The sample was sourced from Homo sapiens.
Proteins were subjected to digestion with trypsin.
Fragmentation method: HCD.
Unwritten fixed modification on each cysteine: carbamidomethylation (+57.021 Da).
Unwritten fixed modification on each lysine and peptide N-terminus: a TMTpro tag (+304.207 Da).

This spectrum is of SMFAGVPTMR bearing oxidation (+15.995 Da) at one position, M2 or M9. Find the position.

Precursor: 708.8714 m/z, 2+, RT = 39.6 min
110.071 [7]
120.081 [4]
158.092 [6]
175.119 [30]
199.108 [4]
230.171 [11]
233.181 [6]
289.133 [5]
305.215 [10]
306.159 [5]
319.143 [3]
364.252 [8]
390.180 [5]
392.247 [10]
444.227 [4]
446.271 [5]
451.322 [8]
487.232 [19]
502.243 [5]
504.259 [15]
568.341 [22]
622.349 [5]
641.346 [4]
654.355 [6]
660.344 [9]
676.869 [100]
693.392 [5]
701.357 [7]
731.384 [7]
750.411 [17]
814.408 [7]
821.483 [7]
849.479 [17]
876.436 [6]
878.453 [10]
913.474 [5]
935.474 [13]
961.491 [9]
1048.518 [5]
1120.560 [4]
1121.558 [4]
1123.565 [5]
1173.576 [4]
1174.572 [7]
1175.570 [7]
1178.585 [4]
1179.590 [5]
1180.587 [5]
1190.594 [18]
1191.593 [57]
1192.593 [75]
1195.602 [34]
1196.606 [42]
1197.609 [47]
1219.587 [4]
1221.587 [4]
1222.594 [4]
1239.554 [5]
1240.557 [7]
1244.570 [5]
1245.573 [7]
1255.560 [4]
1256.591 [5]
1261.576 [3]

Assigned site M2: SM[+15.9949]FAGVPTMR. Checked against y4 at 504.259, y6 at 660.344 and y8 at 878.453: M2 fits, no fit for M9.

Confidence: high, 99%
Peak annotations:
175.119  y1
306.159  y2
504.259  y4
660.344  y6
731.384  y7
878.453  y8
392.247  b1
814.408  b5
913.474  b6
158.092  y1-NH3
289.133  y2-NH3
390.180  y3-NH3
487.232  y4-NH3
961.491  y9-CH4SO
622.349  b3-CH4SO
693.392  b4-CH4SO
750.411  b5-CH4SO
849.479  b6-CH4SO
364.252  a1
676.869  p-CH4SO²⁺
120.081  imm(F)
305.215  cleaved tag